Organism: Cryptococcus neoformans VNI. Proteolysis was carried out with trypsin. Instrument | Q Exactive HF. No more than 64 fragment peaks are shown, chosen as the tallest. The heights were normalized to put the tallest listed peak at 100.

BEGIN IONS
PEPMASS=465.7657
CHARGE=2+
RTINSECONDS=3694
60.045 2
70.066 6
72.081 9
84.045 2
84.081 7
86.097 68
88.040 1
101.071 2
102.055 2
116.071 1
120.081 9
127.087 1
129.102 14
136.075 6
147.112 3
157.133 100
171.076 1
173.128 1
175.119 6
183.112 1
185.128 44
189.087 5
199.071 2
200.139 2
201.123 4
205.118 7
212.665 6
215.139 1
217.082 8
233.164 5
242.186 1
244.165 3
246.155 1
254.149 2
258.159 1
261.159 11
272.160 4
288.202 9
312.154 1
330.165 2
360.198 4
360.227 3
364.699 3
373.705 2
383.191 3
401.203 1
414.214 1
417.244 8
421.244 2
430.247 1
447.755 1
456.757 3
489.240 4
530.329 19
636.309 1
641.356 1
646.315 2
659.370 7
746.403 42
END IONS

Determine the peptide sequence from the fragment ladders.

The precursor has m/z 465.7657 and charge 2+, which gives a neutral mass of 929.517 Da.

y series, C-terminal end first, starting from the mass of water plus a proton (19.018):
y1 175.119: +156.101 = R
y2 288.202: +113.083 = L/I
y3 417.244: +129.042 = E
y4 530.329: +113.085 = L/I
y5 659.370: +129.041 = E
y6 746.403: +87.033 = S
Step from the last y ion to MH+: 184.12 = possibly A + L/I (order not shown)

Reading the b ions from the N-terminus, with a proton (1.007) as the start:
b2 185.128: +184.121 = possibly A + L/I (order not shown)
b3 272.160: +87.032 = S
b4 401.203: +129.043 = E

These steps get as far as [gap 184.121]SELELR, leaving the gaps open. L stands for leucine or isoleucine, which have the same mass.

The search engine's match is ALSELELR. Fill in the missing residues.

184.121 = AL (calculated 184.121)
Its calculated mass is 929.518 Da, and the precursor gives 929.517.

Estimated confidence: 99%
Ions assigned:
S immonium: 60.045
E-H2O immonium: 84.045
L/I immonium: 86.097
E immonium: 102.055
a2: 157.133
int. LS-CO: 173.128
y1: 175.119
int. LS-H2O: 183.112
b2: 185.128
int. SE-CO: 189.087
int. SE-H2O: 199.071
int. LS: 201.123
int. SE: 217.082
a3: 244.165
b3-H2O: 254.149
b3: 272.160
y2: 288.202
int. LSE-H2O: 312.154
int. LSE: 330.165
y6-H2O²⁺: 364.699
y6²⁺: 373.705
b4-H2O: 383.191
b4: 401.203
y3: 417.244
y7-H2O²⁺: 421.244
y7²⁺: 430.247
precursor-H2O²⁺: 456.757
y4: 530.329
y5-H2O: 641.356
y5: 659.370
y6: 746.403